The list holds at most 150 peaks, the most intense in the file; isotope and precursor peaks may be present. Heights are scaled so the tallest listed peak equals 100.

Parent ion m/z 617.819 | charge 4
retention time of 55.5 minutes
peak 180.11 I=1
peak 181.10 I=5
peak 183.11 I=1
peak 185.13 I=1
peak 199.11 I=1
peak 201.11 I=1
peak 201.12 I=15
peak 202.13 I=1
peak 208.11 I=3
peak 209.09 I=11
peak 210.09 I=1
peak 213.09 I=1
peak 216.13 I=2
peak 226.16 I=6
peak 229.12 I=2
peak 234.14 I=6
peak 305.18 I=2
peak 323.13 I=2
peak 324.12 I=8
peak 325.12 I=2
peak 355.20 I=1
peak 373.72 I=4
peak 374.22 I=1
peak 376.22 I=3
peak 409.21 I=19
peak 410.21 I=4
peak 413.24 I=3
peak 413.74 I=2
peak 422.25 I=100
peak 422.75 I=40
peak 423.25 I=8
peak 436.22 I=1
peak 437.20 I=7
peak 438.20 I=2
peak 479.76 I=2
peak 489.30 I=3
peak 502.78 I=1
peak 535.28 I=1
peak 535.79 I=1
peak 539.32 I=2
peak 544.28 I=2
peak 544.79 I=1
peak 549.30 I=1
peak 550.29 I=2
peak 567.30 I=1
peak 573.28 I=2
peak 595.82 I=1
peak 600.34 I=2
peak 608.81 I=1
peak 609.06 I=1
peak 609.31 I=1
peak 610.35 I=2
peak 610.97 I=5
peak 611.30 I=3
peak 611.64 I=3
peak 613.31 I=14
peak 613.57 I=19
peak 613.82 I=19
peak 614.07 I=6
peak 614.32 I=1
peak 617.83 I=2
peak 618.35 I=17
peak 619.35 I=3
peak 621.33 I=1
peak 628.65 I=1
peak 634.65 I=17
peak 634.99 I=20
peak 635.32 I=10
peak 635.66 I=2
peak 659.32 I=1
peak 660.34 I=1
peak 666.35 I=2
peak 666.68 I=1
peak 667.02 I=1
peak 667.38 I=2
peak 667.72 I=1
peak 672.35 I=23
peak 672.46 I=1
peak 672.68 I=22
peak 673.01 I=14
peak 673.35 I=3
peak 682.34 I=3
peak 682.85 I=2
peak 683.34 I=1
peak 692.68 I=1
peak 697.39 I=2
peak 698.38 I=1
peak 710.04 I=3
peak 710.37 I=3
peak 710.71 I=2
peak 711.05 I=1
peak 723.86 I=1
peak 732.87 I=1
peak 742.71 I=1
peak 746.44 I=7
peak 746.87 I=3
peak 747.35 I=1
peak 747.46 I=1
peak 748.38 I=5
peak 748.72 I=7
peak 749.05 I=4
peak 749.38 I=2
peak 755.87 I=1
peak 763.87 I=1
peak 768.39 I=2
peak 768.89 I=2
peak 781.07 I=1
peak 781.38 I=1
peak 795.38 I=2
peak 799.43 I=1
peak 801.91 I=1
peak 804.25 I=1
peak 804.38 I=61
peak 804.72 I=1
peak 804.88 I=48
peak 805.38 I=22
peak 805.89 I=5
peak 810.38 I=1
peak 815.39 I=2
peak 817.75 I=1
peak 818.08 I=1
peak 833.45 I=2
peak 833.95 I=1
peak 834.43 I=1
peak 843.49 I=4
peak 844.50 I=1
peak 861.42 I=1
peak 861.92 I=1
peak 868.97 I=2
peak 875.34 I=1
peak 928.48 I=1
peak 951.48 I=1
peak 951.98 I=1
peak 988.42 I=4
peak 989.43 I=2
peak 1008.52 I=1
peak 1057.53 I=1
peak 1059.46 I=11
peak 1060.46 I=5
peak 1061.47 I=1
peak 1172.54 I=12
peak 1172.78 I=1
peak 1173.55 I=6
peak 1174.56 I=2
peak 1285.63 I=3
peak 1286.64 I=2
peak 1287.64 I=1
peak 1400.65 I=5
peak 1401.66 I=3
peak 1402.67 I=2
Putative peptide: QPDILALRDETEEDPKELAASK
Certainty: 99%
Cleavages seen: 16 of 21
Source protein: Succinate--CoA ligase [ADP-forming] subunit beta (sucC, A1AZH7)
Position in protein: 236-257
Taxon: Paracoccus denitrificans
Stretches of unproven order: Q1-P2, R8-D9, E10-T11, K16-E17, S21-K22
Annotation: y8(2+) (422.25); b14-H2O(2+) (804.38); b14-H2O(2+) 13C (804.88); y8(2+) 13C (422.75); y18(3+) (672.35); y18(3+) 13C (672.68); b14-H2O(2+) 13C2 (805.38); y17(3+) 13C (634.99); precursor-NH3(4+) (613.57); precursor-NH3(4+) 13C (613.82); y17(3+) (634.65); internal DI-CO (201.12); precursor-H2O(4+) (613.31); y18(3+) 13C2 (673.01); b2-NH3 (209.09); y17(3+) 13C2 (635.32); b3-NH3 (324.12); y8(2+) 13C2 (423.25); y7 (746.44); y20(3+) 13C (748.72); b4-NH3 (437.20); precursor-NH3(4+) 13C2 (614.07); internal PK (226.16); y2 (234.14); b14-H2O(2+) 13C3 (805.89); y20(3+) (748.38); y16(3+) (610.97); y20(3+) 13C2 (749.05); y8 (843.49); y7(2+) (373.72); y18(3+) 13C3 (673.35); b2-H2O (208.11); y19(3+) (710.04); y8-H2O(2+) (413.24); y4 (376.22); b12-H2O(2+) (682.34); y5 (489.30); b13-H2O(2+) (746.87); y19(3+) 13C (710.37); b3-H2O (323.13); y3 (305.18); y17(3+) 13C3 (635.66); b5-NH3 (550.29); y10(2+) (544.28); y8-H2O(2+) 13C (413.74); internal PKELAA (610.35); y2-H2O (216.13); y20(3+) 13C3 (749.38); b12-H2O(2+) 13C (682.85); b3-NH3 13C (325.12); internal DI (229.12); b4-NH3 13C (438.20); y9(2+) (479.76); y15(3+) (573.28); y6-H2O (600.34); internal PKELA (539.32); internal PKE (355.20); y10-H2O(2+) (535.28); internal PD (213.09); internal DI-CO 13C (202.13); b10-H2O(2+) (567.30); b9-H2O(2+) (502.78); y11(2+) (608.81); internal LA (185.13); y11(2+) 13C (609.31); b5-H2O (549.30); precursor-NH3(4+) 13C3 (614.32); y13(2+) (723.86); b13(2+) (755.87); y7(2+) 13C (374.22); b2-NH3 13C (210.09); y8 13C (844.50); b6-NH3 (621.33); b13-NH3(2+) (747.35); y17(2+) (951.48); b4-H2O (436.22); y17(2+) 13C (951.98); y10(2+) 13C (544.79); y10-H2O(2+) 13C (535.79)

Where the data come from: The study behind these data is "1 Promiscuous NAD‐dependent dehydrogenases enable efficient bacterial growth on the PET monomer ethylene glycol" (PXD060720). Sample source (organism): Paracoccus denitrificans SD1. Cell pellets lysed in detergent with heat and sonication, reduced (TCEP), alkylated (iodoacetamide), SP3 cleanup and tryptic digest, C18 desalting; nanoLC C18 reversed-phase, Orbitrap, data-independent acquisition. Sample conditions: material: cells. Digest: trypsin. Fragment spectra were generated by HCD and measured on Orbitrap Exploris 480.